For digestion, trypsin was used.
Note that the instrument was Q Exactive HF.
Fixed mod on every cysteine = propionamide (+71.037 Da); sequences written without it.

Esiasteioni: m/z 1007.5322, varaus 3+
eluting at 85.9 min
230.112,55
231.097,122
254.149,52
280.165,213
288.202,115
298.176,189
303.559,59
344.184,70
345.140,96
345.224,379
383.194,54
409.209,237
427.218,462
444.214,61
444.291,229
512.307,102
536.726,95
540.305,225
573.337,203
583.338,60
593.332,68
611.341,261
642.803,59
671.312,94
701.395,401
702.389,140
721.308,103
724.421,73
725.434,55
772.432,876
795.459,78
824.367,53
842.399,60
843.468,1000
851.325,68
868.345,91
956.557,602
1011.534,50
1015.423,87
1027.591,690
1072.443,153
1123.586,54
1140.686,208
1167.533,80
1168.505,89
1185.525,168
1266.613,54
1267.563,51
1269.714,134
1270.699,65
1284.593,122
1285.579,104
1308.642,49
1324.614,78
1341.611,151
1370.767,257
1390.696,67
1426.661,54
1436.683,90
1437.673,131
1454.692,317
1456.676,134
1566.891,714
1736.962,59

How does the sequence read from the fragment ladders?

The 3+ precursor at m/z 1007.5322 corresponds to a neutral mass of 3019.575 Da.

y ladder, read from the C-terminal end, beginning with water plus a proton (19.018):
y2 288.202: +269.184 = a gap consistent with L/I + R
y3 345.224: +57.022 = G
y4 444.291: +99.067 = V
y5 573.337: +129.046 = E
y6 701.395: +128.058 = Q
y7 772.432: +71.037 = A
y8 843.468: +71.036 = A
y9 956.557: +113.089 = L/I
y10 1027.591: +71.034 = A
y11 1140.686: +113.095 = L/I
y12 1269.714: +129.028 = E
y13 1370.767: +101.053 = T
y15 1566.891: +196.124 = a gap consistent with P + V
From the end of the y ladder to the whole peptide (MH+): 1453.69 = unidentified residues

b series | from N-terminus | start H+ (1.007):
b2 230.112: +229.105 = a gap consistent with Q + T
b3 345.140: +115.028 = D
b4 444.214: +99.074 = V
b6 721.308: +277.094 = a gap consistent with N + Y
b7 868.345: +147.037 = M(+15.99)
b8 1015.423: +147.078 = F
b9 1072.443: +57.020 = G
b10 1185.525: +113.082 = L/I
b11 1284.593: +99.068 = V
b12 1341.611: +57.018 = G
b13 1454.692: +113.081 = L/I

Combined: [229.105]DV[277.094]M[Oxidation]FGLVGL[196.124]TELALAAQEVG[269.184]. These steps give only the mass of each gap. L stands for leucine or isoleucine, which have the same mass.

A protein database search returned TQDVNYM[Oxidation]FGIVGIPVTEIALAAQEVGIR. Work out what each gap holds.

229.105 = TQ (calculated 229.106)
277.094 = NY (calculated 277.106)
196.124 = PV (calculated 196.121)
269.184 = IR (calculated 269.185)
Total: 3019.569 Da calculated, 3019.575 Da from the precursor.

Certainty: 0.99
Fragment assignments:
| m/z | ion |
|---|---|
| 230.112 | b2 |
| 231.097 | internal TE |
| 280.165 | internal PVT-18 |
| 288.202 | y2 |
| 298.176 | internal PVT |
| 344.184 | internal TEI |
| 345.140 | b3 |
| 345.224 | y3 |
| 427.218 | internal PVTE |
| 444.214 | b4 |
| 444.291 | y4 |
| 540.305 | internal PVTEI |
| 573.337 | y5 |
| 611.341 | internal PVTEIA |
| 701.395 | y6 |
| 721.308 | b6 |
| 772.432 | y7 |
| 843.468 | y8 |
| 851.325 | b7-17 |
| 868.345 | b7 |
| 956.557 | y9 |
| 1015.423 | b8 |
| 1027.591 | y10 |
| 1072.443 | b9 |
| 1140.686 | y11 |
| 1167.533 | b10-18 |
| 1168.505 | b10-17 |
| 1185.525 | b10 |
| 1267.563 | b11-17 |
| 1269.714 | y12 |
| 1284.593 | b11 |
| 1341.611 | b12 |
| 1370.767 | y13 |
| 1390.696 | b13-64 |
| 1436.683 | b13-18 |
| 1437.673 | b13-17 |
| 1454.692 | b13 |
| 1566.891 | y15 |